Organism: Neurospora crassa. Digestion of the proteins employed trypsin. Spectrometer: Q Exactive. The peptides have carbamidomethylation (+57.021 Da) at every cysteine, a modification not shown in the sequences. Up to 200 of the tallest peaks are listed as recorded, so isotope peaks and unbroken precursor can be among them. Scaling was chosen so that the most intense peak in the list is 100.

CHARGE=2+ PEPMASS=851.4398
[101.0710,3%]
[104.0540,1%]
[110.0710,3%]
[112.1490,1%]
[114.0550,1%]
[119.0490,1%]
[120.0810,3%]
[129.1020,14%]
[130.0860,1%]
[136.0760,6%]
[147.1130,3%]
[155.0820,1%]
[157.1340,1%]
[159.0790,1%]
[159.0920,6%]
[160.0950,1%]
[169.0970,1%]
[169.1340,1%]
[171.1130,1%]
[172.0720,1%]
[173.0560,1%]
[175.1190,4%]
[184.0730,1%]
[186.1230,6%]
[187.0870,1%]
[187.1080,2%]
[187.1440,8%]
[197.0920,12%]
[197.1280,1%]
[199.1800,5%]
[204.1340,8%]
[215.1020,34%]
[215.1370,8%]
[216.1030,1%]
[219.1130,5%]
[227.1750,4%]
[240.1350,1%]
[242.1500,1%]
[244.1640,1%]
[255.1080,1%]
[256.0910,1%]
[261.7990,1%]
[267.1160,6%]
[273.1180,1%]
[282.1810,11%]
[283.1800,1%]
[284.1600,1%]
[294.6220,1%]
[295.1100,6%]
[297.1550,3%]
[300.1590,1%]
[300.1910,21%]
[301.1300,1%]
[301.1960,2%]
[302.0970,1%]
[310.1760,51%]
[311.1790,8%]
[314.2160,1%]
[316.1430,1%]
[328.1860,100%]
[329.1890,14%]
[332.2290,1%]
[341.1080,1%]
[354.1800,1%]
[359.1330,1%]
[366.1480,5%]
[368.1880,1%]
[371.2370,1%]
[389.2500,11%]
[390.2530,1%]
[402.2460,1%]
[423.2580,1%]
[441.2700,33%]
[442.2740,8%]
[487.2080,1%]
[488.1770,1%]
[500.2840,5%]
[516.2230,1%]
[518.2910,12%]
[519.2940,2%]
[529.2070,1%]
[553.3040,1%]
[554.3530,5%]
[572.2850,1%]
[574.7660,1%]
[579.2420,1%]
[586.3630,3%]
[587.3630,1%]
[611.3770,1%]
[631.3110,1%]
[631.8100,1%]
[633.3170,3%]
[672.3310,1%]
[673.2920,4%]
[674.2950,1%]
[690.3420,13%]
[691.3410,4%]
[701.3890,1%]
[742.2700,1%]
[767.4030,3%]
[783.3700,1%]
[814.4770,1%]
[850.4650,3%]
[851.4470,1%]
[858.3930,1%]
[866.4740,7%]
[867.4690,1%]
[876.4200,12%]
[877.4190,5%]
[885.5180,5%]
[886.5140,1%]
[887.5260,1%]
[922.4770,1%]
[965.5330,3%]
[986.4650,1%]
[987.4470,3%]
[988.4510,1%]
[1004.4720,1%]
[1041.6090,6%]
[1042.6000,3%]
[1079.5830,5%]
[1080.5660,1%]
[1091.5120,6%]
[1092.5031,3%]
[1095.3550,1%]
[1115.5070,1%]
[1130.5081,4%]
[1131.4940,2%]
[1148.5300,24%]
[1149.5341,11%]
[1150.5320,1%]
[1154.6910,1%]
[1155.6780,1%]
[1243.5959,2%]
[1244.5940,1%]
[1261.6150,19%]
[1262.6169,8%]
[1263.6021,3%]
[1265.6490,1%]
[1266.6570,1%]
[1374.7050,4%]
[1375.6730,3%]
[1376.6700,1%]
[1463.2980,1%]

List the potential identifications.
#1 [Acetyl]-ATLILGSQWGDEGKGK (0.99)

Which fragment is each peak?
[(101.07, "imm Q"), (114.06, "b1"), (129.10, "y1-H2O"), (130.09, "y1-NH3"), (147.11, "y1"), (159.09, "imm W"), (160.10, "imm W iso1"), (171.11, "int(LG)"), (173.06, "int(GD)"), (186.12, "y2-H2O"), (187.11, "a2"), (187.14, "int(TL-CO)"), (197.09, "b2-H2O"), (197.13, "int(TL-H2O)"), (199.18, "int(LI-CO)"), (204.13, "y2"), (215.10, "b2"), (215.14, "int(TL)"), (216.10, "b2 iso1"), (227.18, "int(LI)"), (255.11, "int(GSQ-H2O)"), (273.12, "int(GSQ)"), (300.19, "a3"), (301.20, "a3 iso1"), (302.10, "int(GDE)"), (310.18, "b3-H2O"), (311.18, "b3-H2O iso1"), (314.22, "y3-H2O"), (328.19, "b3"), (329.19, "b3 iso1"), (332.23, "y3"), (359.13, "int(WGD)"), (371.24, "y4-H2O"), (389.25, "y4"), (390.25, "y4 iso1"), (423.26, "b4-H2O"), (441.27, "b4"), (442.27, "b4 iso1"), (488.18, "int(WGDE)"), (500.28, "y5-H2O"), (518.29, "y5"), (519.29, "y5 iso1"), (554.35, "b5"), (574.77, "y11++"), (611.38, "b6"), (631.31, "y12++"), (631.81, "y12++ iso1"), (633.32, "y6"), (672.33, "y7-H2O"), (690.34, "y7"), (691.34, "y7 iso1"), (851.45, "prec++"), (876.42, "y8"), (877.42, "y8 iso1"), (986.47, "y9-H2O"), (987.45, "y9-NH3"), (988.45, "y9-NH3 iso1"), (1004.47, "y9"), (1091.51, "y10"), (1131.49, "y11-NH3"), (1148.53, "y11"), (1149.53, "y11 iso1"), (1150.53, "y11 iso2"), (1243.60, "y12-H2O"), (1244.59, "y12-H2O iso1"), (1261.62, "y12"), (1262.62, "y12 iso1"), (1374.71, "y13")]

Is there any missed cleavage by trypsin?
No cut occurred after K14, so the count is 1.

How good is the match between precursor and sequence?
With a calculated m/z of 851.4440, the error comes to -4.9 ppm.

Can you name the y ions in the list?
y1, y2, y3, y4, y5, y6, y7, y8, y9, y10, y11, y12 and y13.

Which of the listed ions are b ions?
b1, b2, b3, b4, b5 and b6.